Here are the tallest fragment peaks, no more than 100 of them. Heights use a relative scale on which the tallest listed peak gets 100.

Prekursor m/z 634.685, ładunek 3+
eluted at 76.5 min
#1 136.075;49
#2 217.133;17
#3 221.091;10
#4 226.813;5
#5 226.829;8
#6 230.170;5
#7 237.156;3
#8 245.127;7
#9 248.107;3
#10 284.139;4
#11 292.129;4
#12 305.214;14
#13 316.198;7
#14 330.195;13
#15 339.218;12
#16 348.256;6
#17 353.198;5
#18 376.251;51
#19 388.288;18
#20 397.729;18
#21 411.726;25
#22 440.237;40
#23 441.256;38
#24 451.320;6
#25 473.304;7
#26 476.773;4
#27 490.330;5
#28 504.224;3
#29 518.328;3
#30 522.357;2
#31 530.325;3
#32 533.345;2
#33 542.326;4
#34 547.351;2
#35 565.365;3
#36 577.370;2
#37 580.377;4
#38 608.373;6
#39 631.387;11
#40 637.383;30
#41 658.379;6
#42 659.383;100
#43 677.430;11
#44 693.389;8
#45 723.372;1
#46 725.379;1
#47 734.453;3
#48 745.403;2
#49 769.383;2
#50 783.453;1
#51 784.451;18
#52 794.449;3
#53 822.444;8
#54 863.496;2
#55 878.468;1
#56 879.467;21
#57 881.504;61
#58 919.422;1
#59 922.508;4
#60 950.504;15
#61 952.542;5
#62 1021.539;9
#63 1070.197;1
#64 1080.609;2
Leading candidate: (tmtpro)-APWYGAAPFK(tmtpro)GE
Match confidence: 0.99
Molecular formula: C79[13C]14H134N16[15N]4O22 | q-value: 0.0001 | Observed mass: 1901.033 Da
Annotation: 659.383: b(3) | 881.504: y(5) | 376.251: b(1) | 136.075: imm. Y | 441.256: y(5)^2 | 637.383: y(3) | 879.467: b(5) | 784.451: y(4) | 217.133: int(PF-CO) | 950.504: b(6) | 305.214: whole tag | 631.387: a(3) | 677.430: int(PFK(tmtpro)) | 221.091: int(YG) | 1021.539: b(7) | 822.444: b(4) | 473.304: b(2) | 245.127: int(PF) | 348.256: a(1) | 952.542: y(6) | 490.330: int(K(tmtpro)G) | 580.377: int(FK(tmtpro)) | 922.508: a(6) | 476.773: y(6)^2 | 292.129: int(YGA) | 284.139: int(PW) | 504.224: int(PWYG) | 794.449: a(4) | 734.453: int(PFK(tmtpro)G) | 863.496: y(5)-H2O

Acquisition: Source organism: Bdellovibrio bacteriovorus HD100. Sample conditions: strain: HD100 and K-12 MG1655; material: cell pellet; genotype: wild type; medium: Ca/HEPES buffer. Cleaved with trypsin. The mass spectrometer was Orbitrap Fusion Lumos.